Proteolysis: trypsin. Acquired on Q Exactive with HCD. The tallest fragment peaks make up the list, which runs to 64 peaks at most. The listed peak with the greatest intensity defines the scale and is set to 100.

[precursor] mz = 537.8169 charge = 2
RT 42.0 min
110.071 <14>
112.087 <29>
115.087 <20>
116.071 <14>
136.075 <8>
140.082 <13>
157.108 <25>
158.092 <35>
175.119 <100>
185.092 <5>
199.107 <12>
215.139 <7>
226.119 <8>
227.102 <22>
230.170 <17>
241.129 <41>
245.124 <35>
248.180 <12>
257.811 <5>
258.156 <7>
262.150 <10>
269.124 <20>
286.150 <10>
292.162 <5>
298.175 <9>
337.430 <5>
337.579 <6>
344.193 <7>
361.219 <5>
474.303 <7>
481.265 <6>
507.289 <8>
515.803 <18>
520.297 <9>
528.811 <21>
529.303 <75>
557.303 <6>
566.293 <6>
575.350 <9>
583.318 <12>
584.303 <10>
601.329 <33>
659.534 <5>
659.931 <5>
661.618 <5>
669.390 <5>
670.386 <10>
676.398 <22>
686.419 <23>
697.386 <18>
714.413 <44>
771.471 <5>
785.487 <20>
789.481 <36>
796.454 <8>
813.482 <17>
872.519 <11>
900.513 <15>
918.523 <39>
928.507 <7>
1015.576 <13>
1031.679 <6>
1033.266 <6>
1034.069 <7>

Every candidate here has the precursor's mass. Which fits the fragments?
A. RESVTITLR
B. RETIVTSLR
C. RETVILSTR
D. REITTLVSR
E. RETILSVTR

D: REITTLVSR.

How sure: 99%
Fragment matches:
y1: 175.119
precursor-NH3(2+): 529.303
b6: 714.413
y8: 918.523
y7: 789.481
y1-NH3: 158.092
y2-NH3: 245.124
b5: 601.329
imm. R-NH3: 112.087
y1-H2O: 157.108
a6: 686.419
y6: 676.398
precursor-H2O(2+): 528.811
b2-NH3: 269.124
a7: 785.487
b6-NH3: 697.386
b7: 813.482
b8: 900.513
b5-H2O: 583.318
a8: 872.519
b2: 286.150
b5-NH3: 584.303
y2: 262.150
y5: 575.350
b7-NH3: 796.454
internal IT: 215.139
y3-NH3: 344.193
a2: 258.156
y4: 474.303
b5-H2O(2+): 292.162
y7-H2O: 771.471
y3: 361.219